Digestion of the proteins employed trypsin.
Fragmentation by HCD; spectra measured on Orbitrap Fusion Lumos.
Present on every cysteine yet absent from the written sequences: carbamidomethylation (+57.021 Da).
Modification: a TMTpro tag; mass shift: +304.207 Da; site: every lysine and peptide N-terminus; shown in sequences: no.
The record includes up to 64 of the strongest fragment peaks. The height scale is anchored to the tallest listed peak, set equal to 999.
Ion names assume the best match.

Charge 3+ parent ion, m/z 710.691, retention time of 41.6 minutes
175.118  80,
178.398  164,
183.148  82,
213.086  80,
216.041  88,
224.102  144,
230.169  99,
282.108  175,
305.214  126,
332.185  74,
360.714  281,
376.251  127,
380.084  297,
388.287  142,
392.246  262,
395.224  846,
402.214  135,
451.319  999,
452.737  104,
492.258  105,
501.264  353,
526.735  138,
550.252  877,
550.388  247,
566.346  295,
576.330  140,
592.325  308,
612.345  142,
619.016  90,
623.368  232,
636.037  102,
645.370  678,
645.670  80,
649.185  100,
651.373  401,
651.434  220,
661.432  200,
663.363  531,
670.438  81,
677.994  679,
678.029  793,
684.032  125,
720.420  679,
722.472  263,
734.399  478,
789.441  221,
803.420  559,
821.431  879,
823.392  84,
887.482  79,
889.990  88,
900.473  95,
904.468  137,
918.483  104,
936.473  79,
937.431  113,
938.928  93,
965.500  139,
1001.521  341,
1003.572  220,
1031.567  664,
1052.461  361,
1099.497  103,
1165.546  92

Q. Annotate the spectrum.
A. {"internal-PD": 213.086, "whole tag": 305.214, "y4(2+)": 360.714, "b1": 376.251, "internal-PDS(+79.97)": 380.084, "y5-H3PO4(2+)": 395.224, "y1": 451.319, "y6-H3PO4(2+)": 452.737, "y7-H3PO4(2+)": 501.264, "y7(2+)": 550.252, "y2": 566.346, "b3": 592.325, "y3": 623.368, "internal-PDS(+79.97)PGD": 649.185, "b4": 663.363, "precursor-H3PO4(3+)": 678.029, "y4": 720.420, "b5": 734.399, "y5-H3PO4": 789.441, "b6-H2O": 803.420, "b6": 821.431, "b7-H2O": 900.473, "y6-H3PO4": 904.468, "b7": 918.483, "y7-H3PO4": 1001.521, "a8": 1003.572, "b8": 1031.567, "y7": 1099.497}

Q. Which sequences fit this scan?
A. ASEAASPLPDS(+79.97)PGDK (confidence 99%)